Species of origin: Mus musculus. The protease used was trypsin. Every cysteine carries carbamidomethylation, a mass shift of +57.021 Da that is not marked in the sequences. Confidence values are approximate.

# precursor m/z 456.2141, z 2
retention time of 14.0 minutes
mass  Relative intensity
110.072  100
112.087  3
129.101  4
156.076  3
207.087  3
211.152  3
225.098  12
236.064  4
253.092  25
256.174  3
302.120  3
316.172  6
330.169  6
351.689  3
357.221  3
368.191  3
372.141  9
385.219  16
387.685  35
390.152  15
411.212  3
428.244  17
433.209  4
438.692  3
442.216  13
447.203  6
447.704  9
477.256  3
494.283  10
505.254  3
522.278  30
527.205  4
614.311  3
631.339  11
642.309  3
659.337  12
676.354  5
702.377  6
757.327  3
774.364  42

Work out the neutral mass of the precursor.
It comes to 910.414 Da, via (m/z − 1.00728) × 2.

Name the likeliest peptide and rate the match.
{"DHHHTHK": "high"}

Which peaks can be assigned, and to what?
y3 = 385.219 | y4 = 522.278 | y5 = 659.337 | y5 2+ = 330.169 | b2 = 253.092 | b3 = 390.152 | b4 = 527.205 | y1-H2O = 129.101 | y3-NH3 = 368.191 | y4-NH3 = 505.254 | y5-NH3 = 642.309 | b3-H2O = 372.141 | a2 = 225.098 | parent-NH3 2+ = 447.704 | Imm-H = 110.072

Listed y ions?
y3, y4 and y5.